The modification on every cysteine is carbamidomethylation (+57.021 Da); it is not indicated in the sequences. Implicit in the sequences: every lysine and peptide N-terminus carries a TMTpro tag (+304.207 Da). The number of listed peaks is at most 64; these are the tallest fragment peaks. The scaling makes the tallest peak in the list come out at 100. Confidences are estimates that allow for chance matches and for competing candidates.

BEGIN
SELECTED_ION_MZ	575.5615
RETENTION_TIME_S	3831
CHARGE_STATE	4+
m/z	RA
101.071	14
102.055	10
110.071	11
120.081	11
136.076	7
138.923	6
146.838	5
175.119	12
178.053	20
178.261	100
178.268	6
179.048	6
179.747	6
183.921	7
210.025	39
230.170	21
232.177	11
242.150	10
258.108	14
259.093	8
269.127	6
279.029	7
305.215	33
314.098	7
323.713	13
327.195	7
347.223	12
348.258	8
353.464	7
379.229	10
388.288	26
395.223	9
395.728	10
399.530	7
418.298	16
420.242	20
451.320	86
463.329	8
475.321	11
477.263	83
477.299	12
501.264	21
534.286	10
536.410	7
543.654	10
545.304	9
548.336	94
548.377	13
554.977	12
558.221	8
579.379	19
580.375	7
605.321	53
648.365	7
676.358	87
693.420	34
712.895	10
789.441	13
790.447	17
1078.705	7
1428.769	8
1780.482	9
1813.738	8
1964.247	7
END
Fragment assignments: y(1) 451.32, y(2) 579.38, y(3) 693.42, b(2) 477.26, b(3) 534.29, b(4) 605.32, b(5) 676.36, b(6) 789.44, a(5) 648.37, imm. Q 101.07, imm. E 102.06, cleaved tag 305.22
Candidates:
1) GDGAALQEMTSQINQK	very high, 99%
Modified residues: only the fixed ones | Formula: C84[13C]14H165N23[15N]4O33S | Calculated monoisotopic mass: 2298.2135 Da | Error: +1.5 ppm | Matched intensity: 38% | From protein: Pre-rRNA-processing protein TSR2 homolog (Tsr2, Q8C8T8) | Position in protein: 103-118 | Order taken from the database: G1-D2, Q7-I13

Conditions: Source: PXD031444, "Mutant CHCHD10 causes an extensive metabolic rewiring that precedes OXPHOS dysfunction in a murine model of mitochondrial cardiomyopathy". Derived from Mus musculus. Sample details: material: heart. Enzyme: trypsin. Mass spectrometer Orbitrap Fusion Lumos, fragmentation HCD.